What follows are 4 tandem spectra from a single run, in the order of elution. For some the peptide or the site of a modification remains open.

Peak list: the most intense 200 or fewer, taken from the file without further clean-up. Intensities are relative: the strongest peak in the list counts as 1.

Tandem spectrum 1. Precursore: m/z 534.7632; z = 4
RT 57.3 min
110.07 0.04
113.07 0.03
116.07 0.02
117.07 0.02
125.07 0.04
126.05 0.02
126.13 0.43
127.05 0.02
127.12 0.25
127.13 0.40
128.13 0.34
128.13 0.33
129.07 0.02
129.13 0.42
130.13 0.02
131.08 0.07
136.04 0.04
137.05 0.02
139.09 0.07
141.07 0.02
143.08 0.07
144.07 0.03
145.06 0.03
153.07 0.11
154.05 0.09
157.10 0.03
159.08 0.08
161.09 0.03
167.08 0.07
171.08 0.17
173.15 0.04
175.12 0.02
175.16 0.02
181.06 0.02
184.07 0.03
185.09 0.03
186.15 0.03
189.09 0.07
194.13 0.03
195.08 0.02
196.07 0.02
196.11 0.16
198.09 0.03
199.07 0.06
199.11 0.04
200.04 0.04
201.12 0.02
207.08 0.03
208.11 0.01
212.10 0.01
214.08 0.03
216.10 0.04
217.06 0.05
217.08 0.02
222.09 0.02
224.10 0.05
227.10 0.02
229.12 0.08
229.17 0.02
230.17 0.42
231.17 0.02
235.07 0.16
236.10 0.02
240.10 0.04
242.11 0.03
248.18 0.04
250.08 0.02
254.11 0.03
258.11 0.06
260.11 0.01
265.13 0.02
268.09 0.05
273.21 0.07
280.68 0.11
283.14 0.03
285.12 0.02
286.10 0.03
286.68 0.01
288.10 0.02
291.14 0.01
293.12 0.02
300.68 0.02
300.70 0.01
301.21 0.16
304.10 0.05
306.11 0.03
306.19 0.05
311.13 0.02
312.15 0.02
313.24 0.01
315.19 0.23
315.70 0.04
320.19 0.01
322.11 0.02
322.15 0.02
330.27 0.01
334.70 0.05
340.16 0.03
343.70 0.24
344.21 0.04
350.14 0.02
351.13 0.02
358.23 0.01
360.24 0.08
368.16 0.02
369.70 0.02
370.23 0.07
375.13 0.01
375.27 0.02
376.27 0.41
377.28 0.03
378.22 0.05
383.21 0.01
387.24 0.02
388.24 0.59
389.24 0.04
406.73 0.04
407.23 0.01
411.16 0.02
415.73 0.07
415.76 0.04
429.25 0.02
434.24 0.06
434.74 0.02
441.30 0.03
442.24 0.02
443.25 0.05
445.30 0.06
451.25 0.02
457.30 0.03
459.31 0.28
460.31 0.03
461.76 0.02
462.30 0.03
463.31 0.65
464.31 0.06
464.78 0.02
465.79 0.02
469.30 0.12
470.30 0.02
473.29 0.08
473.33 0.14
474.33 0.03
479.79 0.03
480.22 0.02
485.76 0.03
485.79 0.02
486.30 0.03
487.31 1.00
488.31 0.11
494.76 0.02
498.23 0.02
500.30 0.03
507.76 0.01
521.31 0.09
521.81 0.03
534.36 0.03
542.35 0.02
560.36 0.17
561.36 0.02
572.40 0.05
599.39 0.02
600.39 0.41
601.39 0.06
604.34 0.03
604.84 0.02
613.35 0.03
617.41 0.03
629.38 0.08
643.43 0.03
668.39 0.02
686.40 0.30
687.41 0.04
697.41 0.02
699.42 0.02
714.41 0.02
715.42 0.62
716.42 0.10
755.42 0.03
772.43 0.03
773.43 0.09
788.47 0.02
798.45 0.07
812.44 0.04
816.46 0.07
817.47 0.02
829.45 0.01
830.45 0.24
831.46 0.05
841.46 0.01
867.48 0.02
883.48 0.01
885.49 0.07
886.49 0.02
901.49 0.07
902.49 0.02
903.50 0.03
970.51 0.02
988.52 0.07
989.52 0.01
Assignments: {"376.27": "y1", "463.31": "y2", "560.36": "y3", "280.68": "y3²⁺", "301.21": "b1", "388.24": "b2", "487.31": "b3", "600.39": "b4", "715.42": "b5", "816.46": "b6", "903.50": "b7", "445.30": "y2-H2O", "542.35": "y3-H2O", "629.38": "y4-H3PO4", "315.19": "y4-H3PO4²⁺", "686.40": "y5-H3PO4", "343.70": "y5-H3PO4²⁺", "773.43": "y6-H3PO4", "830.45": "y7-H3PO4", "415.73": "y7-H3PO4²⁺", "901.49": "y8-H3PO4", "451.25": "y8-H3PO4²⁺", "988.52": "y9-H3PO4", "494.76": "y9-H3PO4²⁺", "370.23": "b2-H2O", "469.30": "b3-H2O", "697.41": "b5-H2O", "798.45": "b6-H2O", "885.49": "b7-H2O", "273.21": "a1", "360.24": "a2", "459.31": "a3", "572.40": "a4", "788.47": "a6", "117.07": "int. GS-CO", "127.05": "int. GS-H2O", "129.07": "int. AG", "131.08": "int. SA-CO", "141.07": "int. SA-H2O", "145.06": "int. GS", "157.10": "int. PS-CO", "159.08": "int. SA", "161.09": "int. TS-CO", "167.08": "int. PS-H2O", "171.08": "int. TS-H2O", "185.09": "int. PS", "189.09": "int. TS", "198.09": "int. SAG-H2O", "199.07": "int. DT-H2O", "201.12": "int. LD-CO", "207.08": "int. SM(+15.99)-CO", "216.10": "int. SAG", "217.06": "int. SM(+15.99)-H2O", "217.08": "int. DT", "229.12": "int. LD", "235.07": "int. SM(+15.99)", "288.10": "int. M(+15.99)SA-H2O", "304.10": "int. SM(+15.99)S-H2O", "306.11": "int. M(+15.99)SA", "322.11": "int. SM(+15.99)S", "230.17": "intact tag", "126.13": "reporter", "127.12": "reporter", "127.13": "reporter", "128.13": "reporter", "128.13": "reporter", "129.13": "reporter", "130.13": "reporter", "231.17": "intact tag M+1", "315.70": "y4-H3PO4²⁺ M+1", "344.21": "y5-H3PO4²⁺ M+1", "377.28": "y1 M+1", "389.24": "b2 M+1", "460.31": "a3 M+1", "464.31": "y2 M+1", "470.30": "b3-H2O M+1", "488.31": "b3 M+1", "561.36": "y3 M+1", "601.39": "b4 M+1", "687.41": "y5-H3PO4 M+1", "716.42": "b5 M+1", "817.47": "b6 M+1", "831.46": "y7-H3PO4 M+1", "886.49": "b7-H2O M+1", "902.49": "y8-H3PO4 M+1", "989.52": "y9-H3PO4 M+1"}
Possible peptides: {"(+229.16)-ASVLDTSM(+15.99)SAGSGS(+79.97)PSK(+229.16)": "secure"}
Intensity explained: 76%; Protein: LIM and calponin homology domains-containing protein 1 (LIMCH1, Q9UPQ0); Residues the ladder does not order: M8-S14

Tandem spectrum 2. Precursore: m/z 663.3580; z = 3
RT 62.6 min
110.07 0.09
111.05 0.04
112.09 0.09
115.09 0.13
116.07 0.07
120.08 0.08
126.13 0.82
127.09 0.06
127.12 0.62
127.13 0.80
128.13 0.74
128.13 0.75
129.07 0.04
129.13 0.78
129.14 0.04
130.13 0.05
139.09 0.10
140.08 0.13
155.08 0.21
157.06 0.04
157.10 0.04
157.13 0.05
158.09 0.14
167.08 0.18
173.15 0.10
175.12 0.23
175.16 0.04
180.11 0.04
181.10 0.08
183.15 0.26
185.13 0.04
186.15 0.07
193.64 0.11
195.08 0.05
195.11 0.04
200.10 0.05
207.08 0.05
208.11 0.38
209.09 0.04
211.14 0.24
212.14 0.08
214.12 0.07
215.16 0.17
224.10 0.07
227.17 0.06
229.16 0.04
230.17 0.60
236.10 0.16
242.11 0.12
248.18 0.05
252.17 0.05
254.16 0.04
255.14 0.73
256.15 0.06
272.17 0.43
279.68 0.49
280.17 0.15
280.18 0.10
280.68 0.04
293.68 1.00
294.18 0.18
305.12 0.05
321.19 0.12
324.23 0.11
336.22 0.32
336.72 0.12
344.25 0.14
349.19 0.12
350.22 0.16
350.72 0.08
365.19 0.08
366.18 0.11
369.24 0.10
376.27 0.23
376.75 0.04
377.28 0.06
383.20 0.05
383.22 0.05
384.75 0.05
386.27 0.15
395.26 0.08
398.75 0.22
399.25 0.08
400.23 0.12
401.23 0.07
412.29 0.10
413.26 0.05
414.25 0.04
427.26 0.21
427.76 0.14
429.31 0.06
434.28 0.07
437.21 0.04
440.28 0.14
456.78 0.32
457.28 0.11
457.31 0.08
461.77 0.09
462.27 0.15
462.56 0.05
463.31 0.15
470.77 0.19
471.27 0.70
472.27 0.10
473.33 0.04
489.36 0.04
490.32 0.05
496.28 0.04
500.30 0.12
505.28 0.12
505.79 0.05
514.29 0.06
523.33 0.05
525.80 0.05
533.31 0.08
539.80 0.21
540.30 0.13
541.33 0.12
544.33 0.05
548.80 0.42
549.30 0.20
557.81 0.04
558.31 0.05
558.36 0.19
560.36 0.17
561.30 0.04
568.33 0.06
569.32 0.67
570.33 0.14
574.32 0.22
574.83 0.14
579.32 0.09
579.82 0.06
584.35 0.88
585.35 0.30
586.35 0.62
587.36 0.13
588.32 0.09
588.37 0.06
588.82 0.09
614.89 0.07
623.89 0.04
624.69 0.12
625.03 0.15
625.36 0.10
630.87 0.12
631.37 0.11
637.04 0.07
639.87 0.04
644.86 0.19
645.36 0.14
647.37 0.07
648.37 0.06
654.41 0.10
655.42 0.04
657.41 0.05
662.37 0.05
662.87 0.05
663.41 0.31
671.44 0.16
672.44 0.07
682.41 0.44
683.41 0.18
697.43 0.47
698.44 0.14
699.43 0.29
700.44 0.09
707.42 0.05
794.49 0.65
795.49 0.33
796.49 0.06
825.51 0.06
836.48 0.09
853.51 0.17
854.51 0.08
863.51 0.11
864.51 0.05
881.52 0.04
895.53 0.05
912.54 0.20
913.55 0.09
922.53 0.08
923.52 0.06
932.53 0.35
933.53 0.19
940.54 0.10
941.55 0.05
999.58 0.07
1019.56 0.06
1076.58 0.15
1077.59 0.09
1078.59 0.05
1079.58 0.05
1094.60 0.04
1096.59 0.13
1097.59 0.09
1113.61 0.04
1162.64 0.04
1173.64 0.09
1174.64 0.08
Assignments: {"175.12": "y1", "272.17": "y2", "400.23": "y3", "471.27": "y4", "584.35": "y5", "697.43": "y6", "794.49": "y7", "386.27": "b1", "193.64": "b1²⁺", "457.31": "b2", "229.16": "b2²⁺", "586.35": "b3", "293.68": "b3²⁺", "699.43": "b4", "350.22": "b4²⁺", "398.75": "b5²⁺", "853.51": "b6", "427.26": "b6²⁺", "940.54": "b7", "470.77": "b7²⁺", "514.29": "b8²⁺", "158.09": "y1-NH3", "254.16": "y2-H2O", "255.14": "y2-NH3", "383.20": "y3-NH3", "863.51": "y8-H3PO4", "1094.60": "y11-H3PO4", "440.28": "b2-NH3", "569.32": "b3-NH3", "682.41": "b4-NH3", "836.48": "b6-NH3", "922.53": "b7-H2O", "461.77": "b7-H2O²⁺", "505.28": "b8-H2O²⁺", "1096.59": "b9-H3PO4", "548.80": "b9-H3PO4²⁺", "429.31": "a2", "558.36": "a3", "671.44": "a4", "825.51": "a6", "912.54": "a7", "127.09": "int. PG-CO", "155.08": "int. PG", "157.13": "int. LA-CO", "183.15": "int. LP-CO", "185.13": "int. LA", "200.10": "int. AQ", "211.14": "int. LP", "224.10": "int. PGS-H2O", "227.17": "int. LL", "242.11": "int. PGS", "324.23": "int. PLL", "395.26": "int. PLLA", "523.33": "int. PLLAQ", "112.09": "Imm-R-NH3", "230.17": "intact tag", "126.13": "reporter", "127.12": "reporter", "127.13": "reporter", "128.13": "reporter", "128.13": "reporter", "129.13": "reporter", "129.14": "reporter", "130.13": "reporter", "256.15": "y2-NH3 M+1", "294.18": "b3²⁺ M+1", "350.72": "b4²⁺ M+1", "399.25": "b5²⁺ M+1", "427.76": "b6²⁺ M+1", "472.27": "y4 M+1", "505.79": "b8-H2O²⁺ M+1", "549.30": "b9-H3PO4²⁺ M+1", "570.33": "b3-NH3 M+1", "585.35": "y5 M+1", "587.36": "b3 M+1", "672.44": "a4 M+1", "683.41": "b4-NH3 M+1", "698.44": "y6 M+1", "700.44": "b4 M+1", "795.49": "y7 M+1", "796.49": "y7 M+2", "854.51": "b6 M+1", "864.51": "y8-H3PO4 M+1", "913.55": "a7 M+1", "941.55": "b7 M+1", "1097.59": "b9-H3PO4 M+1"}
Possible peptides: {"(+229.16)-RAELPGSSS(+79.97)PLLAQPR": "favoured", "(+229.16)-RAELPGSS(+79.97)SPLLAQPR": "outside chance"}
Protein: Rho GTPase-activating protein 39 (ARHGAP39, Q9C0H5)

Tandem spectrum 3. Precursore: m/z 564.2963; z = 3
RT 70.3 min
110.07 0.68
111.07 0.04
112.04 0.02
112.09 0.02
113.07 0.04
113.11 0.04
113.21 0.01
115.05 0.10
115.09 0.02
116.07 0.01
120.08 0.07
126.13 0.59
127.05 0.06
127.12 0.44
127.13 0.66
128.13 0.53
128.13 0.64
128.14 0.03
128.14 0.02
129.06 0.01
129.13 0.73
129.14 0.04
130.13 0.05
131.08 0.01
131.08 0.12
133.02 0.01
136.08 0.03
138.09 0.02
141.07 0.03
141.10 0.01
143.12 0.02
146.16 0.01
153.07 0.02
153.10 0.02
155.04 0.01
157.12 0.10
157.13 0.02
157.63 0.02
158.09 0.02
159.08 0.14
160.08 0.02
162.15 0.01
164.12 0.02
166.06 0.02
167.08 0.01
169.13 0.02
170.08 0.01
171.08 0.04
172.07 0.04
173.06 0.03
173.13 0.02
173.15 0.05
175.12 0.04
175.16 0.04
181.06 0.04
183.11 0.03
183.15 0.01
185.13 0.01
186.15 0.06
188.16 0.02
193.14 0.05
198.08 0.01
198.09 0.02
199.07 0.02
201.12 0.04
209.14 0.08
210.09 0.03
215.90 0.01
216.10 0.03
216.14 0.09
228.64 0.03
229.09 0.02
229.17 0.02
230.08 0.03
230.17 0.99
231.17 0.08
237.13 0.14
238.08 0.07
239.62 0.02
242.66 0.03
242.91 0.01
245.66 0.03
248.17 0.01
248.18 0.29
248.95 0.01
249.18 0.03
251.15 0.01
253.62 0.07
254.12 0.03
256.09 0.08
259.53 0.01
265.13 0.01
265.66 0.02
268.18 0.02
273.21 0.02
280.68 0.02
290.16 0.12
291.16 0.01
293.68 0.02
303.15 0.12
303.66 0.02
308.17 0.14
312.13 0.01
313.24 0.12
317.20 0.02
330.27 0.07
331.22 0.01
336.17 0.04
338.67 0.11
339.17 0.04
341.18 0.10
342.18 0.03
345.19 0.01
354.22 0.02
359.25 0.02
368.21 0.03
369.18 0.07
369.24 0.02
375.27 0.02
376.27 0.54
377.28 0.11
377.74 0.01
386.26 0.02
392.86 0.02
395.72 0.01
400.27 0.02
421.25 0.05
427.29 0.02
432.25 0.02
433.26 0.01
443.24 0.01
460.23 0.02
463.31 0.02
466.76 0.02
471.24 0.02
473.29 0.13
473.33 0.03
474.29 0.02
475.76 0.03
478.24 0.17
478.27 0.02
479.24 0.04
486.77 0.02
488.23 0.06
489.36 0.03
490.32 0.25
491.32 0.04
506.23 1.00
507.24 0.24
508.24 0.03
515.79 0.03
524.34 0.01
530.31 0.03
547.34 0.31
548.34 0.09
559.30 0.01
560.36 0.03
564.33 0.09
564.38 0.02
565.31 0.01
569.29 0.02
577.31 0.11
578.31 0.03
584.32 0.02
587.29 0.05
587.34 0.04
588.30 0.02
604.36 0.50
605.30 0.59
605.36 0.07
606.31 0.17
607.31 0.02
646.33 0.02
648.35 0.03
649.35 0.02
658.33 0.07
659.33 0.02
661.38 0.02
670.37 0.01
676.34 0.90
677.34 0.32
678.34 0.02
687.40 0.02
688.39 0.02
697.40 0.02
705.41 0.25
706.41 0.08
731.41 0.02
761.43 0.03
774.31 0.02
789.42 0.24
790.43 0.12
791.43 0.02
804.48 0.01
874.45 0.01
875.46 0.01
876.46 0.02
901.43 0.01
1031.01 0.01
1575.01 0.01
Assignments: {"376.27": "y1", "490.32": "y2", "245.66": "y2²⁺", "547.34": "y3", "604.36": "y4", "705.41": "y5", "804.48": "y6", "774.31": "b7", "359.25": "y1-NH3", "473.29": "y2-NH3", "530.31": "y3-NH3", "265.66": "y3-NH3²⁺", "587.34": "y4-NH3", "687.40": "y5-H2O", "688.39": "y5-NH3", "199.07": "b2-H3PO4", "256.09": "b3-H3PO4", "369.18": "b4-H3PO4", "506.23": "b5-H3PO4", "253.62": "b5-H3PO4²⁺", "605.30": "b6-H3PO4", "303.15": "b6-H3PO4²⁺", "676.34": "b7-H3PO4", "338.67": "b7-H3PO4²⁺", "789.42": "b8-H3PO4", "115.05": "int. GG", "131.08": "int. TG-CO", "141.07": "int. TG-H2O", "157.13": "int. AL-CO", "159.08": "int. TG", "172.07": "int. GN", "173.13": "int. VT-CO", "183.11": "int. VT-H2O", "185.13": "int. AL", "198.09": "int. TGG-H2O", "201.12": "int. VT", "209.14": "int. HV-CO", "216.10": "int. TGG", "229.09": "int. GGN", "237.13": "int. HV", "251.15": "int. IH", "308.17": "int. GIH", "421.25": "int. IHVA", "110.07": "Imm-H", "230.17": "intact tag", "126.13": "reporter", "127.12": "reporter", "127.13": "reporter", "128.13": "reporter", "128.13": "reporter", "128.14": "reporter", "128.14": "reporter", "129.13": "reporter", "129.14": "reporter", "130.13": "reporter", "111.07": "Imm-H M+1", "160.08": "int. TG M+1", "231.17": "intact tag M+1", "254.12": "b5-H3PO4²⁺ M+1", "303.66": "b6-H3PO4²⁺ M+1", "339.17": "b7-H3PO4²⁺ M+1", "377.28": "y1 M+1", "474.29": "y2-NH3 M+1", "491.32": "y2 M+1", "507.24": "b5-H3PO4 M+1", "508.24": "b5-H3PO4 M+2", "548.34": "y3 M+1", "605.36": "y4 M+1", "606.31": "b6-H3PO4 M+1", "607.31": "b6-H3PO4 M+2", "677.34": "b7-H3PO4 M+1", "678.34": "b7-H3PO4 M+2", "706.41": "y5 M+1", "790.43": "b8-H3PO4 M+1", "791.43": "b8-H3PO4 M+2"}
Possible peptides: {"(+42.01)-S(+79.97)SGIHVALVTGGNK(+229.16)": "uncertain", "(+42.01)-SS(+79.97)GIHVALVTGGNK(+229.16)": "uncertain"}
Protein: Carbonyl reductase [NADPH] 1 (CBR1, P16152)

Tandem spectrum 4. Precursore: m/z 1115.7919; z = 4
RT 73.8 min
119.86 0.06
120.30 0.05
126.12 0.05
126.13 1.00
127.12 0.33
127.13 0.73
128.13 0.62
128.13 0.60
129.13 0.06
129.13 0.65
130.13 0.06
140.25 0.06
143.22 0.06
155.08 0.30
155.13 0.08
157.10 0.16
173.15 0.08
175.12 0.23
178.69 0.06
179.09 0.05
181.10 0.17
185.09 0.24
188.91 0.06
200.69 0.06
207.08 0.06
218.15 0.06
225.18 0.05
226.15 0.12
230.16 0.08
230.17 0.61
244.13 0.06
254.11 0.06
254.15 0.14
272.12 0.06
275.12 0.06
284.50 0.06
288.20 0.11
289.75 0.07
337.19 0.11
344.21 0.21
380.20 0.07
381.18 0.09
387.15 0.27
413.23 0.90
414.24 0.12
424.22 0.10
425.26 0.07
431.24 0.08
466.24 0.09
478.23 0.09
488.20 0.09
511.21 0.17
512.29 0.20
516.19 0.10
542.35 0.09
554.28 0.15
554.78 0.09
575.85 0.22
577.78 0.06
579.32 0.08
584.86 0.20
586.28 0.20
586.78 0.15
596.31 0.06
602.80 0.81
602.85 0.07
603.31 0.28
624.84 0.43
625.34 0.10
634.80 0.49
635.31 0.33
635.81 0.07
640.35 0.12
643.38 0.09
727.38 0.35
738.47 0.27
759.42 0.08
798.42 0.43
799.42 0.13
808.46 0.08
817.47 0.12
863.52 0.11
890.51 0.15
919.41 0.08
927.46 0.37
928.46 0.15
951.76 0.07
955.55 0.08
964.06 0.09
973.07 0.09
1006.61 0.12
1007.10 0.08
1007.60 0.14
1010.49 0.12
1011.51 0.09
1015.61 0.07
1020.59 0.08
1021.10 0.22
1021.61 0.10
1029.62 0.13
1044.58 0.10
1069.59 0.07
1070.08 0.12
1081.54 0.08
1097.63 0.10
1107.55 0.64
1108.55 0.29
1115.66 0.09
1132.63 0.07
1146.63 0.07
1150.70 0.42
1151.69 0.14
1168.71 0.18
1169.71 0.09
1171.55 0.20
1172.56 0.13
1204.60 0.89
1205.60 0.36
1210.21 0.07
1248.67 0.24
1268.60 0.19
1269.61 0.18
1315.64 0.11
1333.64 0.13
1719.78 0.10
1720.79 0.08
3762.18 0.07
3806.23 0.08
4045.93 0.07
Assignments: {"175.12": "y1", "288.20": "y2", "425.26": "y3", "512.29": "y4", "640.35": "y5", "727.38": "y6", "798.42": "y7", "927.46": "y8", "1171.55": "y10", "586.28": "y10²⁺", "1268.60": "y11", "634.80": "y11²⁺", "344.21": "b1", "511.21": "b2", "1107.55": "y10-CH4SO", "554.28": "y10-CH4SO²⁺", "1204.60": "y11-CH4SO", "602.80": "y11-CH4SO²⁺", "1333.64": "y12-CH4SO", "1719.78": "y16-CH4SO", "413.23": "b2-H3PO4", "1168.71": "b7-H3PO4", "1248.67": "b7-H2O", "584.86": "b7-H3PO4²⁺", "624.84": "b7-H2O²⁺", "817.47": "b11-H3PO4²⁺", "973.07": "b14-H3PO4²⁺", "1069.59": "b15-H2O²⁺", "1070.08": "b15-NH3²⁺", "1146.63": "b17-H2O²⁺", "254.11": "int. PSS-H2O", "254.15": "int. PGV", "272.12": "int. PSS", "387.15": "int. PSSD", "466.24": "int. PPRD", "516.19": "int. PSSDE", "579.32": "int. PPRDL", "230.17": "intact tag", "126.12": "reporter", "126.13": "reporter", "127.12": "reporter", "127.13": "reporter", "128.13": "reporter", "128.13": "reporter", "129.13": "reporter", "129.13": "reporter", "130.13": "reporter", "414.24": "b2-H3PO4 M+1", "554.78": "y10-CH4SO²⁺ M+1", "586.78": "y10²⁺ M+1", "603.31": "y11-CH4SO²⁺ M+1", "625.34": "b7-H2O²⁺ M+1", "635.31": "y11²⁺ M+1", "635.81": "y11²⁺ M+2", "799.42": "y7 M+1", "928.46": "y8 M+1", "1108.55": "y10-CH4SO M+1", "1169.71": "b7-H3PO4 M+1", "1172.56": "y10 M+1", "1205.60": "y11-CH4SO M+1", "1269.61": "y11 M+1", "1720.79": "y16-CH4SO M+1"}
Possible peptides: {"(+229.16)-NS(+79.97)PVTK(+229.16)TPPRDLPTIPGVTS(+79.97)PSSDEPPM(+15.99)EASQSHLR": "outside chance", "(+229.16)-NS(+79.97)PVTK(+229.16)TPPRDLPT(+79.97)IPGVTSPSSDEPPM(+15.99)EASQSHLR": "outside chance", "(+229.16)-NS(+79.97)PVTK(+229.16)TPPRDLPTIPGVTSPSS(+79.97)DEPPM(+15.99)EASQSHLR": "outside chance", "(+229.16)-NS(+79.97)PVTK(+229.16)TPPRDLPTIPGVT(+79.97)SPSSDEPPM(+15.99)EASQSHLR": "outside chance"}

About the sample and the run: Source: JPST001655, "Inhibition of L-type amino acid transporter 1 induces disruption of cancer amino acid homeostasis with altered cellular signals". Sample from Homo sapiens. The sample: material: biliary tract cancer cells; strain: KKU-100; time: 15 min; extract: Fe(III)-IMAC phosphopeptide enrichment. Proteolysis: trypsin. Instrument = Q Exactive.